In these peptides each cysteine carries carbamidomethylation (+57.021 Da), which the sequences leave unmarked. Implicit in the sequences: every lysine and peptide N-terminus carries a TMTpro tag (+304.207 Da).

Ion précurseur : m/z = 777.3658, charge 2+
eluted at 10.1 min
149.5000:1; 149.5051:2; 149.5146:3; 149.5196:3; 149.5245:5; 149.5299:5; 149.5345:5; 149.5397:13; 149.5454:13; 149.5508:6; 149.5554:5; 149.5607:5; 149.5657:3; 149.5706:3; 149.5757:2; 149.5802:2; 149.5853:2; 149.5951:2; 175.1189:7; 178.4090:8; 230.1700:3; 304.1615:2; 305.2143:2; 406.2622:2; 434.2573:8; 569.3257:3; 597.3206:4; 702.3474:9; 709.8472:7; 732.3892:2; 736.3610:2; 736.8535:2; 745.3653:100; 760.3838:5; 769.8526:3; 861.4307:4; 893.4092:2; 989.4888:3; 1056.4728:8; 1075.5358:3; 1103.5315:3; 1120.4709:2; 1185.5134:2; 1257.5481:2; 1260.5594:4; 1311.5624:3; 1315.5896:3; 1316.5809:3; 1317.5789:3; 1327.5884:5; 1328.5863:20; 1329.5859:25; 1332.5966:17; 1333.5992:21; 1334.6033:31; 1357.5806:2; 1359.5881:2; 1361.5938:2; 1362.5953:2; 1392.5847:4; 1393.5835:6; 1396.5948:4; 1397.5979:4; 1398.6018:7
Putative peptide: EYYTQNM[Oxidation]ER, fairly confident
Elemental formula: C60[13C]7H101N15[15N]2O23S; Theoretical neutral mass: 1552.7152 Da; Error: +1.2 ppm; Matched intensity: 37%; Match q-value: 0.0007; Protein match: Pre-mRNA-splicing factor RBM22 (RBM22, Q9NW64); Species: Homo sapiens; Measured neutral mass: 1552.717 Da; Order taken from the database: none
Peak labels:
175.1189	y(1)+
304.1615	y(2)+
1120.4709	y(8)+
434.2573	b(1)+
597.3206	b(2)+
760.3838	b(3)+
861.4307	b(4)+
989.4888	b(5)+
1103.5315	b(6)+
893.4092	y(7)-CH4SO+
1056.4728	y(8)-CH4SO+
1361.5938	b(8)-H2O+
1362.5953	b(8)-NH3+
406.2622	a(1)+
569.3257	a(2)+
732.3892	a(3)+
1075.5358	a(6)+
745.3653	parent-CH4SO++
305.2143	whole tag

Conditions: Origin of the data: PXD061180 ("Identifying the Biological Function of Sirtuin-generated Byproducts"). Biological source: Homo sapiens. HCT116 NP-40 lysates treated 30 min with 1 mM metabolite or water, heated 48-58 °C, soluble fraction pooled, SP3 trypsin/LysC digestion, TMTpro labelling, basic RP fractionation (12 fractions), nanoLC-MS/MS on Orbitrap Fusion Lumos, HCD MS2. Recorded for this sample: strain: HCT116; material: cell lysate; extract: soluble fraction after 48-58 °C heat gradient; multiplexed treatments: water control, O-acetyl-ADP-ribose, ADP-ribose, nicotinamide, NAD, AMP (1 mM each). The enzyme used for digestion was trypsin. Recorded with HCD fragmentation (instrument: Orbitrap Fusion Lumos).